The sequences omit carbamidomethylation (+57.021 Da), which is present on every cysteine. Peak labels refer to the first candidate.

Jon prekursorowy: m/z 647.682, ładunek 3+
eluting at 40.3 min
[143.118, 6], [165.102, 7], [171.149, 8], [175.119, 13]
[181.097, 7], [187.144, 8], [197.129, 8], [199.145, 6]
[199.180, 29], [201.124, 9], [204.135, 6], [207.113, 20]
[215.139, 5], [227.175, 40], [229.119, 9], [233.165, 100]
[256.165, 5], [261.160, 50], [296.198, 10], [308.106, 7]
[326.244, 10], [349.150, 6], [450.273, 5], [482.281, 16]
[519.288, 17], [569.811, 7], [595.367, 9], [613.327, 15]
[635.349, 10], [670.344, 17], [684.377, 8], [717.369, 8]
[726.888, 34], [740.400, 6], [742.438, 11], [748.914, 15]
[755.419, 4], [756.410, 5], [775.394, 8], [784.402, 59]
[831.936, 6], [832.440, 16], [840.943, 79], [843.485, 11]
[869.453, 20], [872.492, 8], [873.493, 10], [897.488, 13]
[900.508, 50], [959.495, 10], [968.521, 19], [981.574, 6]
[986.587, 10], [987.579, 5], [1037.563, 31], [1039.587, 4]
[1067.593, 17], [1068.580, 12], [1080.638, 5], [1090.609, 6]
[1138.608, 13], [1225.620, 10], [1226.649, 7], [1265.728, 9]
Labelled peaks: 175.119 = y1; 199.180 = LI-CO internal; 201.124 = ID-CO internal; 227.175 = LI internal; 229.119 = ID internal; 233.165 = a2; 261.160 = b2; 482.281 = y4; 519.288 = y9^2; 569.811 = y10^2; 595.367 = y5; 613.327 = y11^2; 670.344 = y12^2; 726.888 = y13^2; 742.438 = y6; 775.394 = y14-H2O^2; 784.402 = y14^2; 831.936 = y15-H2O^2; 832.440 = y15-NH3^2; 840.943 = y15^2; 843.485 = y7; 897.488 = y16^2; 900.508 = y8; 1037.563 = y9; 1138.608 = y10
Possible identities:
1) FLIDLNSTHGTFLGHIR, 99%
Formula: C89H137N25O24; Calculated mass: 1940.0268 Da; Intensity explained: 66%; Cleavages seen: 14 of 16; Protein match: Nuclear inhibitor of protein phosphatase 1 (PPP1R8, Q12972); Position in protein: 84-100

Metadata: The sample under study is from Homo sapiens. Experimental condition: run type: fraction series; strain: MHCC97H; material: cells; health: hepatocellular carcinoma; method: Q Exactive, data-dependent LC-MS/MS; fraction: fraction 20. MS/MS fragmentation: HCD.